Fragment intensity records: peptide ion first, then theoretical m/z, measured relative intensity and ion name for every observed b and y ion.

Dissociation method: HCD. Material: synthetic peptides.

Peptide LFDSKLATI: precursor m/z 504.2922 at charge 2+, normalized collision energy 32
'132.102','23' <y1>
'261.160','34' <b2>
'304.187','1' <y3>
'376.187','9' <b3>
'417.271','3' <y4>
'438.745','2' <b8++>
'447.750','3' <y8++>
'463.219','3' <b4>
'545.366','11' <y5>
'591.314','22' <b5>
'632.398','30' <y6>
'704.398','6' <b6>
'747.425','100' <y7>
'775.435','8' <b7>
'876.483','15' <b8>
'894.493','41' <y8>

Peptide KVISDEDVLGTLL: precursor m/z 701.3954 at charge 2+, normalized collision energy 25
'132.102','7' <y1>
'228.171','5' <b2>
'245.186','100' <y2>
'341.255','17' <b3>
'346.234','7' <y3>
'403.255','17' <y4>
'428.287','4' <b4>
'443.729','7' <b8++>
'500.271','25' <b9++>
'516.339','20' <y5>
'528.782','21' <b10++>
'543.314','5' <b5>
'579.306','67' <b11++>
'615.408','1' <y6>
'635.848','11' <b12++>
'672.356','4' <b6>
'787.383','5' <b7>
'886.452','48' <b8>
'999.536','46' <b9>
'1056.557','22' <b10>
'1061.536','1' <y10>
'1157.605','69' <b11>
'1270.689','5' <b12>

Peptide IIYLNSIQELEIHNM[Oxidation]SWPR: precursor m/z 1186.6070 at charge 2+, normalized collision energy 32
'175.119','22' <y1>
'227.175','100' <b2>
'272.172','58' <y2>
'390.239','100' <b3>
'458.251','12' <y3>
'503.323','15' <b4>
'545.283','18' <y4>
'617.366','10' <b5>
'692.318','15' <y5>
'704.398','22' <b6>
'778.370','10' <y12++>
'806.361','25' <y6>
'935.449','8' <y15++>
'943.420','67' <y7>
'1056.504','45' <y8>
'1073.523','15' <y17++>
'1074.583','8' <b9>
'1185.547','43' <y9>
'1298.631','30' <y10>
'1427.674','25' <y11>
'1555.732','43' <y12>
'1668.816','10' <y13>
'1755.848','15' <y14>
'1869.891','12' <y15>

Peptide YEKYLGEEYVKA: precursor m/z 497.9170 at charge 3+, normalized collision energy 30
'218.150','100' <y2>
'240.644','13' <y4++>
'293.113','43' <b2>
'317.218','40' <y3>
'421.208','28' <b3>
'480.282','56' <y4>
'584.271','26' <b4>
'600.319','43' <y10++>
'609.324','66' <y5>
'664.840','21' <y11++>
'697.356','16' <b5>
'738.367','17' <y6>
'754.377','15' <b6>
'795.388','44' <y7>
'883.420','16' <b7>
'908.472','17' <y8>
'1012.462','17' <b8>
'1071.536','19' <y9>

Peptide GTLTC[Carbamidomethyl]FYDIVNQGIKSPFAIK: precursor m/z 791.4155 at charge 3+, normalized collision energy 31
'147.113','27' <y1>
'159.076','15' <b2>
'260.197','22' <y2>
'272.160','7' <b3>
'331.234','15' <y3>
'373.208','35' <b4>
'478.302','2' <y4>
'480.797','3' <y9++>
'533.239','4' <b5>
'544.827','2' <y10++>
'575.355','30' <y5>
'601.848','24' <y11++>
'651.382','30' <y12++>
'662.387','31' <y6>
'680.307','1' <b6>
'707.924','32' <y13++>
'765.438','56' <y14++>
'790.482','26' <y7>
'846.970','100' <y15++>
'903.566','6' <y8>
'920.504','87' <y16++>
'960.588','35' <y9>
'1000.519','62' <y17++>
'1051.043','52' <y18++>
'1088.646','9' <y10>
'1107.585','4' <y19++>
'1202.689','32' <y11>
'1301.758','20' <y12>
'1414.842','4' <y13>
'1529.869','5' <y14>